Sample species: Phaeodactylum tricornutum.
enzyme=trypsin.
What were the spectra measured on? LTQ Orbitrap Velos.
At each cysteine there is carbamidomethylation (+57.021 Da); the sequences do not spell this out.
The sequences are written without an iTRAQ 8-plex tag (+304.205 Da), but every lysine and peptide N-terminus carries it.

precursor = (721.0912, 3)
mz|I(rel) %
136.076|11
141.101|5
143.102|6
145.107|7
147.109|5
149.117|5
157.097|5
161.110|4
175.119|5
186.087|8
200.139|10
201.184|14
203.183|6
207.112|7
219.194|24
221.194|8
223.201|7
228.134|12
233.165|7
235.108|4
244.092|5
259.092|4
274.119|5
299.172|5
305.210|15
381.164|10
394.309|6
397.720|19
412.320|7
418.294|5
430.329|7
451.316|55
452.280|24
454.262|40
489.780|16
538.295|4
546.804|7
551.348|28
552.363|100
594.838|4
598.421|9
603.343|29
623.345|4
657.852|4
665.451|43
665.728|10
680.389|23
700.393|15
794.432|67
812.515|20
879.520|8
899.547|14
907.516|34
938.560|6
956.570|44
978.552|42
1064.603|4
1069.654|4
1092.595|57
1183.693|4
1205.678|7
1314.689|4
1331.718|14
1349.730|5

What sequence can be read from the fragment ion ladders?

Neutral precursor mass: 2160.252 Da, from m/z 721.0912 at charge 3+.

Beginning at water plus a proton (19.018), read the y ions from the C-terminus:
y1 451.316: +432.298 = K(+304.21)
y2 552.363: +101.047 = T
y3 665.451: +113.088 = L/I
y4 812.515: +147.064 = F
y5 899.547: +87.032 = S
y6 956.570: +57.023 = G
y7 1069.654: +113.084 = L/I
y8 1183.693: +114.039 = N
Subtracting the last y ion from MH+: 977.57 = an unread stretch

b-ion ladder, read starting at the N-terminus, from a single proton (1.007):
b1 452.280: +451.273 = F with the terminal +304.21
b2 551.348: +99.068 = V
b3 680.389: +129.041 = E
b4 794.432: +114.043 = N
b5 907.516: +113.084 = L/I
b6 978.552: +71.036 = A
b7 1092.595: +114.043 = N
b8 1205.678: +113.083 = L/I
b10 1349.730: +144.052 = a gap that fits G + S (order open)

Result: FVENLANLGSFITK, 2160.240 Da (calculated). The steps do not tell L from I, so the letters chosen there are not shown by the ladders.

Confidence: 99%
Peak labels:
ion	m/z
AN internal	186.09
NL-CO internal	200.14
SF-CO internal	207.11
NL internal	228.13
SF internal	235.11
EN internal	244.09
NLA internal	299.17
tag ion	305.21
y1	451.32
b1	452.28
b2	551.35
y2	552.36
y3	665.45
b3	680.39
b4	794.43
y4	812.52
a5	879.52
y5	899.55
b5	907.52
y6-H2O	938.56
y6	956.57
b6	978.55
a7	1064.60
y7	1069.65
b7	1092.60
y8	1183.69
b8	1205.68
b10-H2O	1331.72
b10	1349.73